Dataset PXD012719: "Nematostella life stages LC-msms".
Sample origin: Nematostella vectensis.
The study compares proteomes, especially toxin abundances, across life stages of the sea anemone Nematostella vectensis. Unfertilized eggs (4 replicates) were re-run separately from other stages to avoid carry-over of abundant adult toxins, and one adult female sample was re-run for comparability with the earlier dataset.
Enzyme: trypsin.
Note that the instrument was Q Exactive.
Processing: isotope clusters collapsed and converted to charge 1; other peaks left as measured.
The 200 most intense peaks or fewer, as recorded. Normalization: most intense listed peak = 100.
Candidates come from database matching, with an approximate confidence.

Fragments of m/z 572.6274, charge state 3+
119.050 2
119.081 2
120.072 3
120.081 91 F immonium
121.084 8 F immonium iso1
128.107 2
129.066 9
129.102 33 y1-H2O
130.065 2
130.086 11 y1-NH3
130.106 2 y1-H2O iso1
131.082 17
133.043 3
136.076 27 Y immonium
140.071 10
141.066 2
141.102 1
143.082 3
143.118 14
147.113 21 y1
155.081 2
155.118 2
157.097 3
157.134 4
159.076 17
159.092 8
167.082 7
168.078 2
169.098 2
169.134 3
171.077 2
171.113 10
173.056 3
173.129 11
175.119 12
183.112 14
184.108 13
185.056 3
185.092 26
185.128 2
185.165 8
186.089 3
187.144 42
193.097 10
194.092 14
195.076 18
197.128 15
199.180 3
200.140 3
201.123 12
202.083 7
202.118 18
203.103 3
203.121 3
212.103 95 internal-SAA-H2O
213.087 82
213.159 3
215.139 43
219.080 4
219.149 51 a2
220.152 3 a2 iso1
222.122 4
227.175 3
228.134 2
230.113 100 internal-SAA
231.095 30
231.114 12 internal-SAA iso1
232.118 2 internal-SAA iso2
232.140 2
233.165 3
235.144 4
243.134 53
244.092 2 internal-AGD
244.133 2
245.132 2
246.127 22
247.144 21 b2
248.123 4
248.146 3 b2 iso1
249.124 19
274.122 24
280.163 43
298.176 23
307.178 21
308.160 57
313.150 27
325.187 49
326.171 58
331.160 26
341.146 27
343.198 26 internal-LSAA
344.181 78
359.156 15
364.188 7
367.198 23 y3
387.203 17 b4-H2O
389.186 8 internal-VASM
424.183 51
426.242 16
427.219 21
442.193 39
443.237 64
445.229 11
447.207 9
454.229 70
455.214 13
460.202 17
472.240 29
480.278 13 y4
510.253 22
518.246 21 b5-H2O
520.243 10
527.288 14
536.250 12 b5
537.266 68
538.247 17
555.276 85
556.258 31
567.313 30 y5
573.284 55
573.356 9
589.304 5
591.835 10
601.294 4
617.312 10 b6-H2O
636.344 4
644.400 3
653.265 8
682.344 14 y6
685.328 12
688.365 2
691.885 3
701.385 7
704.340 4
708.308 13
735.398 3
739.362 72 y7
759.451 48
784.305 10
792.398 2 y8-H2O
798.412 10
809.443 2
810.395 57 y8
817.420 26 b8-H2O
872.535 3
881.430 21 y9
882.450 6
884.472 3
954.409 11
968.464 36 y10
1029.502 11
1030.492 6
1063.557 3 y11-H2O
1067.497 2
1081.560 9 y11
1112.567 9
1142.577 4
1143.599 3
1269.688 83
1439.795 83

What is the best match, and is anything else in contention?
FVASMVLSAAGDSLGYK (99%)

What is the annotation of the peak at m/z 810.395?
Assignment for m/z 810.395: y8, i.e. the last 8 residues (AGDSLGYK), charge 1+.

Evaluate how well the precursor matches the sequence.
The m/z should be 572.6273 in theory, so the error is +0.2 ppm.

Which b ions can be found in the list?
b2 and b5.

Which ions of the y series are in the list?
y1, y3, y4, y5, y6, y7, y8, y9, y10 and y11.